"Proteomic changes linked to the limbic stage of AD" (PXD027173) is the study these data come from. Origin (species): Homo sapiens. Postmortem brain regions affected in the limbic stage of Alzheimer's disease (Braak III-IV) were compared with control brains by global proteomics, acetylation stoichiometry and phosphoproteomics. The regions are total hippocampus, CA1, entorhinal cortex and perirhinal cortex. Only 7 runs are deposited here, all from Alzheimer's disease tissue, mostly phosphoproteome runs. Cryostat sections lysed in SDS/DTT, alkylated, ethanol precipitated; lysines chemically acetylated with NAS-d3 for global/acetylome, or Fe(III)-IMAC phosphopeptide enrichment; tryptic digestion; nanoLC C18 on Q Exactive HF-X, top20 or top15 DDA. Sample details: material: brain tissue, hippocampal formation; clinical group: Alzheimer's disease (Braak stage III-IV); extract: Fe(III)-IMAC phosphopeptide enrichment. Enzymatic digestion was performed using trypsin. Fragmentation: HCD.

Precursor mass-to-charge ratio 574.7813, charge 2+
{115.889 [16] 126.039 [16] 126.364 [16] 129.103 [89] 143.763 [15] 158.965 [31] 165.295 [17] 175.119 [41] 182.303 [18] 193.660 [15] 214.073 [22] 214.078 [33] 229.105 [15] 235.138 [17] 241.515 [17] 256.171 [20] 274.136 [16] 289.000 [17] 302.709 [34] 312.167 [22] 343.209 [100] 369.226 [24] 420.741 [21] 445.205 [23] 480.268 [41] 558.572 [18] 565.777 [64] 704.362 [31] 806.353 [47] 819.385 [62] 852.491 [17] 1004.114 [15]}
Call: GSGKDSHHPAR, probability 0.99
Modified residues: none
Chemical formula: C46H73N19O16
Calculated monoisotopic mass: 1147.5483 Da
Share of listed intensity explained: 45%
Cleavages seen: 5 of 10
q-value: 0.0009
Source protein: Myelin basic protein (MBP, P02686)
Residues: 189-199
Protein's organism: Homo sapiens
Neutral mass: 1147.548 Da
Matched peaks: {"y3": 343.209, "prec-18^2": 565.777, "y7": 819.385, "b8": 806.353, "y4": 480.268, "y1": 175.119, "y6": 704.362, "b5": 445.205, "b4-18": 312.167}